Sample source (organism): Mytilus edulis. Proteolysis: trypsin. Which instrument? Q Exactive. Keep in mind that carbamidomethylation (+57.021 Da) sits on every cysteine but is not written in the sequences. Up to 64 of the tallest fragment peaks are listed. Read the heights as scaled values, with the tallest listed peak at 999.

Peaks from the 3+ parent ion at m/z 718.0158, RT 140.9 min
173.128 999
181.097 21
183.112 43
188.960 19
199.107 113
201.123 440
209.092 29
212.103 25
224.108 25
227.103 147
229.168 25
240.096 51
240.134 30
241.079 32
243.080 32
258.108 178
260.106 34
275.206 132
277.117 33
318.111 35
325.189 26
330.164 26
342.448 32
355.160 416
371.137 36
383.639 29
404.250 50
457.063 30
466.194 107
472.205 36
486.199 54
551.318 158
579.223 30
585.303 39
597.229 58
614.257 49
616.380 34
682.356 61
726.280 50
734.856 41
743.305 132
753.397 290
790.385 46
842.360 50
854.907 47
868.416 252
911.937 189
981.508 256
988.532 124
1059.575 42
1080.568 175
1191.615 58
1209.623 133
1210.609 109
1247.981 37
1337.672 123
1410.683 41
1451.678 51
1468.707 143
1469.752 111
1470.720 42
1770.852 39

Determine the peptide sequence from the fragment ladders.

A precursor at m/z 718.0158 with charge 3+ means a neutral mass of 2151.026 Da.

Reading from the C-terminal end, the y series starts at water plus a proton (19.018):
y2 275.206: +256.188 = possibly K + K
y3 404.250: +129.044 = E
y4 551.318: +147.068 = F
y5 682.356: +131.038 = M
y6 753.397: +71.041 = A
y7 868.416: +115.019 = D
y8 981.508: +113.092 = L/I
y9 1080.568: +99.060 = V
y10 1209.623: +129.055 = E
y11 1337.672: +128.049 = Q
y12 1468.707: +131.035 = M
MH+ - last y ion: 683.33 = a gap (residues unknown)

b ions, from the N-terminus, starting at a proton (1.007):
b2 201.123: +200.116 = a gap (could be L/I + S, or T + V, in either order)
b3 330.164: +129.041 = E

Joining the ladders at b 330.164 and y 1468.707: 354.17 = a gap (residues unknown)

Sequence with mass gaps: <200.116>E<354.17>MQEVLDAMFE<256.188>. I and L are not distinguished.

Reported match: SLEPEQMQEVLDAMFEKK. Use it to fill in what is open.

- SL: calculated 200.116, observed 200.116
- PEQ: calculated 354.154, observed 354.17
- KK: calculated 256.190, observed 256.188
Calculated mass 2151.023 Da; observed 2151.026 Da.

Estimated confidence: 0.99
Peak assignments:
173.128,a2
183.112,b2-H2O
199.107,int. EP-CO
201.123,b2
209.092,int. EP-H2O
227.103,int. EP
240.096,int. EQ-H2O
258.108,int. EQ
260.106,int. QM
275.206,y2
277.117,int. FE
318.111,int. DAM
330.164,b3
355.160,int. PEQ
404.250,y3
486.199,int. PEQM
551.318,y4
614.257,int. PEQMQ
682.356,y5
734.856,y12++
743.305,int. PEQMQE
753.397,y6
790.385,y13-NH3++
854.907,y14-NH3++
868.416,y7
911.937,y15++
981.508,y8
1080.568,y9
1191.615,y10-H2O
1209.623,y10
1337.672,y11
1451.678,y12-NH3
1468.707,y12